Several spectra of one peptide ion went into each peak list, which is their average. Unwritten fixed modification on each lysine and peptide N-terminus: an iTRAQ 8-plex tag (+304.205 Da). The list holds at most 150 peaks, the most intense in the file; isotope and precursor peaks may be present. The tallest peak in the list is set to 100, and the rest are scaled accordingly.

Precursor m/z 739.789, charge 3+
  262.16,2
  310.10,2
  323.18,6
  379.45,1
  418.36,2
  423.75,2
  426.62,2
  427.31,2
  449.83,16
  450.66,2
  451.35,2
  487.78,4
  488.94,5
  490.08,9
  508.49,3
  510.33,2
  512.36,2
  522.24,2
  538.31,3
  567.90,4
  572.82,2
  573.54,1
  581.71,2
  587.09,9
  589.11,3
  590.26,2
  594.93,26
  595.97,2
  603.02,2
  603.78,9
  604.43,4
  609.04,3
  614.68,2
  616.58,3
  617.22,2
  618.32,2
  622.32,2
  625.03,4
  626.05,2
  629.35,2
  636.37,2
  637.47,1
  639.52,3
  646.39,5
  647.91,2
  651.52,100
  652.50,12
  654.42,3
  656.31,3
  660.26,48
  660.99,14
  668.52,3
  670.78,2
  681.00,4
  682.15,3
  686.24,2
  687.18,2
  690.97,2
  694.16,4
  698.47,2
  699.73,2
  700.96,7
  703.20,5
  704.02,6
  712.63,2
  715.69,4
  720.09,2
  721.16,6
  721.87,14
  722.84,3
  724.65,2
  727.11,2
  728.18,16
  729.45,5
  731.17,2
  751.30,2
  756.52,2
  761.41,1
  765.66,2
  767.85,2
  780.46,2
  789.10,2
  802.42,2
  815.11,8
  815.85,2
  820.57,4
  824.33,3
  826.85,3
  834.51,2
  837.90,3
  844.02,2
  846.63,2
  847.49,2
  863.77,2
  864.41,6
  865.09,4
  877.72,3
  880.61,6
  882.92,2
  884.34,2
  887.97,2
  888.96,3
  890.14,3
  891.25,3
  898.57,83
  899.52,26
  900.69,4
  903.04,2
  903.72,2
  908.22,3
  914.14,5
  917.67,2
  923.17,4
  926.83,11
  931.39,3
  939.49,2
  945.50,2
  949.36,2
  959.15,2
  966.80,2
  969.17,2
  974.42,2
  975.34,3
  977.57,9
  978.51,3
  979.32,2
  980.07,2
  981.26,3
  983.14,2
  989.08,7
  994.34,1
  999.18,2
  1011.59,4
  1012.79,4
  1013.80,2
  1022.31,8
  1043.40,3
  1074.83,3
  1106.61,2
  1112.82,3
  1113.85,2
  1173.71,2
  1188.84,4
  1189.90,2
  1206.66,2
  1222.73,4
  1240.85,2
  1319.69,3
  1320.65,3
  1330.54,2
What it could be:
  VFLSILQTIPLVVVESR (probable)
Modifications: only the fixed ones
Formula: C97[13C]7H177N24[15N]O27
Calculated monoisotopic mass: 2216.3451 Da
Cleavages seen: 5 of 16
Source protein: Coatomer subunit alpha-2 (At2g21390, Q9SJT9)
Organism: Arabidopsis thaliana
Fragment matches: 651.52 [b9-18(2+)] | 898.57 [y8] | 660.26 [b9(2+)] | 899.52 [y8 13C] | 594.93 [b8-18(2+)] | 449.83 [y8(2+)] | 603.78 [b8(2+)] | 977.57 [b6] | 490.08 [y4] | 1022.31 [b16(2+)] | 1011.59 [y9] | 1319.69 [b9] | 1320.65 [b9 13C] | 636.37 [a3]

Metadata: Sample from Arabidopsis thaliana. Fragmentation mode: CID. Fragment tolerance: 0.5 m/z.